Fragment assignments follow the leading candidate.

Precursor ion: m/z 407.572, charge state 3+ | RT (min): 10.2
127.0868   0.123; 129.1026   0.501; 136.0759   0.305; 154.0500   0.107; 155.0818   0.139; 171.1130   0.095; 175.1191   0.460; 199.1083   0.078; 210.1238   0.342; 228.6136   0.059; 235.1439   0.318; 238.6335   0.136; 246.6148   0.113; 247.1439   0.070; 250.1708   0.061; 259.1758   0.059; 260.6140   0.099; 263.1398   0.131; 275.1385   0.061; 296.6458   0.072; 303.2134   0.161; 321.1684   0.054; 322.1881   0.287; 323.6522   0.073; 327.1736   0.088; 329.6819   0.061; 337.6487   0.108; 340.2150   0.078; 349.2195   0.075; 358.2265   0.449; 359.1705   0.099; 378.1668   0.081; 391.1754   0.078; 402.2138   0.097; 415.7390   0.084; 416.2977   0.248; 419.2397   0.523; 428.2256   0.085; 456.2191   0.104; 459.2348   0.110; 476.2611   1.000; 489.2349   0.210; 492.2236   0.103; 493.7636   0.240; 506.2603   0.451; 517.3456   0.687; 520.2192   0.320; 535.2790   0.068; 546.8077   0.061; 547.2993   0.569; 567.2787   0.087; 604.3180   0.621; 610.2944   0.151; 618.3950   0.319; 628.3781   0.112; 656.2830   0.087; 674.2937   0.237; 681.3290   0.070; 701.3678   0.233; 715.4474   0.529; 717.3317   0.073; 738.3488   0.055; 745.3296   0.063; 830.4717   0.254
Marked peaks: y1 175.1191 | y2 303.2134 | y3 416.2977 | y4 517.3456 | y4^2 259.1758 | y5 618.3950 | y6 715.4474 | y6^2 358.2265 | y7 830.4717 | y7^2 415.7390 | y9^2 546.8077 | b4 506.2603 | y4-18^2 250.1708 | y6-18^2 349.2195 | b2-17 275.1385 | b4-17 489.2349 | YVD internal 378.1668 | imm. Y 136.0759
Top candidate: KYVDPTTIKR
Confidence in the match: 99%
Molecular formula: C55H93N15O16; Intensity explained: 35%; Bonds covered: 8 of 9; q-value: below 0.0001; Source protein: PAS domain-containing protein (SMACR_06136, A0A8S8ZFR1); Neutral mass: 1219.694 Da
Probable co-eluting peptide: SM[+15.9949]REPGAGPFR, charge 3, m/z 407.53; its peaks: y2 322.1881 | b3 391.1754 | y3 419.2397 | y4 476.2611 | b4 520.2192 | y5 547.2993 | y6 604.3180 | b6 674.2937 | y7 701.3678 | b7 745.3296

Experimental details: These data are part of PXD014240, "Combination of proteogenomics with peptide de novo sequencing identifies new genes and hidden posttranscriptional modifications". Sample from Sordaria macrospora. Sample details: strain: R19027 (wild type); genotype: wild type; genome: PRJNA391581; material: mycelium; time: 7 days; medium: BMM liquid medium; method: trypsin digestion, pH 8. The proteins were cleaved with trypsin.